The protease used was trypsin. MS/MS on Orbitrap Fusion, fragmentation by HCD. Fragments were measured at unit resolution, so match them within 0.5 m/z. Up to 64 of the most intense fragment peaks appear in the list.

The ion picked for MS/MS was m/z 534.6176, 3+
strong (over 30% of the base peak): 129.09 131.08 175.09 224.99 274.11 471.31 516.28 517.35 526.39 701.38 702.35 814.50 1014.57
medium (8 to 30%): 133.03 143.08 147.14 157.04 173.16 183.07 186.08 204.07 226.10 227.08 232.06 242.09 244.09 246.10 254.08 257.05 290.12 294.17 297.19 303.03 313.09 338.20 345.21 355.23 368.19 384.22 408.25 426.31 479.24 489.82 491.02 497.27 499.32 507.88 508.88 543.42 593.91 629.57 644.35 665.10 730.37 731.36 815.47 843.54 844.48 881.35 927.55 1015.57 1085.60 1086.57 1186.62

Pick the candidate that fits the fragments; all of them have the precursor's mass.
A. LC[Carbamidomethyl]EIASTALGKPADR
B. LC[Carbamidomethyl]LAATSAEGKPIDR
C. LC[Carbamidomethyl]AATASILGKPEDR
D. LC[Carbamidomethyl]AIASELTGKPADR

Choice C, LC[Carbamidomethyl]AATASILGKPEDR.

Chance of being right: 99%
Fragment matches: y6+ = 701.38, y7+ = 814.50, y4+ = 516.28, y1+ = 175.09, b2+ = 274.11, y6+ isotope = 702.35, y9+ = 1014.57, y7+ isotope = 815.47, y13++ = 665.10, y2+ = 290.12, y12++ = 629.57, y9+ isotope = 1015.57, y11++ = 593.91, y10+ = 1085.60, y9++ = 507.88, y10++ = 543.42, y8+ = 927.55, a2+ = 246.10, b3+ = 345.21, b7++ = 338.20, y14+++ = 497.27, y5+ = 644.35, y11+ = 1186.62